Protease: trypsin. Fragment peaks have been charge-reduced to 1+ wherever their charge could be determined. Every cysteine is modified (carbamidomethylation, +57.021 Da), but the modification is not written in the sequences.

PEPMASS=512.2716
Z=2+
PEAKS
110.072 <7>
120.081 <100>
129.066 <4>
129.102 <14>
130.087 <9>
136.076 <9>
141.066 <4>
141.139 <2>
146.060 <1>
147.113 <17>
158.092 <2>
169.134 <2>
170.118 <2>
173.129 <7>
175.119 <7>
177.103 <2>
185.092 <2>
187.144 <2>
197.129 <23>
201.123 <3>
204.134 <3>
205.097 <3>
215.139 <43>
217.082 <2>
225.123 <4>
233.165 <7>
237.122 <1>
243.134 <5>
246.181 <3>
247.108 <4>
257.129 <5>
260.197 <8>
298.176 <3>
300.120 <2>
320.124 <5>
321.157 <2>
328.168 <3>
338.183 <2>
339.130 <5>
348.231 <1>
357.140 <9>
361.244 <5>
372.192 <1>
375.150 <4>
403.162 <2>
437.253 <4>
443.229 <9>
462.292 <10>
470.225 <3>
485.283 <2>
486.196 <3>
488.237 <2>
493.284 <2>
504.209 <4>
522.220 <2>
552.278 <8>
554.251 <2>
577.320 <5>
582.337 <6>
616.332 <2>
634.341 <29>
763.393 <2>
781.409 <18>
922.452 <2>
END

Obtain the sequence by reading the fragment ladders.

The precursor ion (m/z 512.2716, charge 2+) has a neutral mass of 1022.529 Da.

y series, read from the C-terminus, starting from water plus a proton (19.018):
y1 147.113: +128.095 = K
y2 260.197: +113.084 = L/I
y3 361.244: +101.047 = T
y4 462.292: +101.048 = T
y5 577.320: +115.028 = D
y6 634.341: +57.021 = G
y7 781.409: +147.068 = F
Delta mass, final y ion to intact peptide (MH+): 242.13 = a gap consistent with E + L/I, or K + N

What the steps support is [gap 242.13]FGDTTLK; they leave the rest open. Leu and Ile weigh the same, so both are written L.

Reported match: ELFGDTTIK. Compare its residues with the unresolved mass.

Gap 242.13 -> EL (242.127)
The whole peptide comes to 1022.528 Da, against 1022.529 measured.

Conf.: 0.99
Fragment ions:
147.11 y1
260.20 y2
361.24 y3
462.29 y4
577.32 y5
634.34 y6
781.41 y7
243.13 b2
129.10 y1-H2O
130.09 y1-NH3
616.33 y6-H2O
763.39 y7-H2O
225.12 b2-H2O
372.19 b3-H2O
215.14 a2
177.10 int FG-CO
205.10 int FG
217.08 int DT
320.12 int FGD
375.15 int GDTT
120.08 imm. F